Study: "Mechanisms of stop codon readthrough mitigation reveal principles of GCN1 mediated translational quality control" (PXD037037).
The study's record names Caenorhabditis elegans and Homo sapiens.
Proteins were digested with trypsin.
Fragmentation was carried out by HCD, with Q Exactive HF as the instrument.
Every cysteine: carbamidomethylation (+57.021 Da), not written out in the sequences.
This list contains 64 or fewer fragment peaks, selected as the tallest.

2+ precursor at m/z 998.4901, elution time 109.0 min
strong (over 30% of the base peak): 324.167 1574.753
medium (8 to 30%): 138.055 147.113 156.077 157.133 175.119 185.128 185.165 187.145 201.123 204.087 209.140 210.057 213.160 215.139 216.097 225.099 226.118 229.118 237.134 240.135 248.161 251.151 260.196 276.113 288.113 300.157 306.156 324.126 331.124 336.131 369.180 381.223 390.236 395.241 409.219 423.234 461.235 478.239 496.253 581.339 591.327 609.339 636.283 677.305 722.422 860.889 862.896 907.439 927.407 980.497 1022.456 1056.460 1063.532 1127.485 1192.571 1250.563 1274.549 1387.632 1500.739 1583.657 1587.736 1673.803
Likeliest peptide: SALHSILFAESYSENAEK
Match confidence: 0.99
Chemical formula: C88H134N22O31
Calculated monoisotopic mass: 1994.9585 Da
Protein match: glucuronosyltransferase (ugt-41, O16922)
Location: 428-445
Measured neutral mass: 1994.966 Da
Order taken from the database: S1-L3, S11-Y12, S13-E14, N15-E17
Explained peaks: y(1) at 147.113, y(4) at 461.235, y(6) at 677.305, y(8) at 927.407, y(9) at 1056.460, y(10) at 1127.485, y(11) at 1274.549, y(12) at 1387.632, y(13) at 1500.739, y(14) at 1587.736, y(15)(2+) at 862.896, b(4) at 409.219, b(5) at 496.253, b(6) at 609.339, b(7) at 722.422, b(5)-H2O at 478.239, b(6)-H2O at 591.327, a(4) at 381.223, a(6) at 581.339, SEN internal at 331.124